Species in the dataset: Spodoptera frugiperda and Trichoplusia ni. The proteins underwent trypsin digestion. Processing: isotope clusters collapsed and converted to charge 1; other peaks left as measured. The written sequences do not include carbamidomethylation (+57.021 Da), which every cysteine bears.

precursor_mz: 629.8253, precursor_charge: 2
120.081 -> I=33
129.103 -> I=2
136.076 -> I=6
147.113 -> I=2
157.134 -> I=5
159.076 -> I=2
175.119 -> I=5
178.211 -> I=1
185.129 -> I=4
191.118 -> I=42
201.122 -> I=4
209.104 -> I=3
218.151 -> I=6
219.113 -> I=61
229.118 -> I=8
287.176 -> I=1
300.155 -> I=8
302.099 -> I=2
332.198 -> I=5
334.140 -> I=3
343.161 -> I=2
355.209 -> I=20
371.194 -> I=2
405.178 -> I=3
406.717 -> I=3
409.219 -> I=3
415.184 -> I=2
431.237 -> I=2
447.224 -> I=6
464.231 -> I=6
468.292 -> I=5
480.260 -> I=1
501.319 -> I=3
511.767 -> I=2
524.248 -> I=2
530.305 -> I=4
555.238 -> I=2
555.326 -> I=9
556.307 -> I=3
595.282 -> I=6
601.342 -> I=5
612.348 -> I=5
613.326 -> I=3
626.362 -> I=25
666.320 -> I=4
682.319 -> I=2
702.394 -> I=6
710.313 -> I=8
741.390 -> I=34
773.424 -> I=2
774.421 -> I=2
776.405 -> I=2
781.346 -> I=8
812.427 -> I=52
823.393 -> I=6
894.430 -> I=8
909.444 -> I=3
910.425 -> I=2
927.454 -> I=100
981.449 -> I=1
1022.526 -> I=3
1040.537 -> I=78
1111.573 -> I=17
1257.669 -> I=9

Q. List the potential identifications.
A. FALDADASLHAK [firm, 99%]

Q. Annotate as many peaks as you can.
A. 927.454 y9; 1040.537 y10; 219.113 b2; 812.427 y8; 191.118 a2; 741.390 y7; 120.081 imm F; 626.362 y6; 355.209 y3; 1111.573 y11; 555.326 y5; 229.118 internal-LD; 300.155 internal-ALD; 447.224 b4; 218.151 y2; 464.231 y9++; 157.134 internal-AL-CO; 468.292 y4; 332.198 b3; 201.122 y2-NH3; 185.129 internal-AL; 209.104 internal-HA; 406.717 y8++; 1022.526 y10-H2O; 909.444 y9-H2O; 409.219 internal-ASLH; 415.184 internal-LDAD; 910.425 y9-NH3; 147.113 y1; 371.194 internal-ALDA; 511.767 y10-H2O++; 302.099 internal-DAD; 129.103 y1-H2O; 159.076 internal-AS

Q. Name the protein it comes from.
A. SFRICE_000369 (SFRICE_000369, A0A2H1WGN4, Spodoptera frugiperda), residues 268 to 279 (other genes whose proteins hold it: 2).

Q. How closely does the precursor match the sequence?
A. Against the calculated m/z of 629.8250, the error is +0.6 ppm.

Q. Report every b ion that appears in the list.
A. b2, b3 and b4.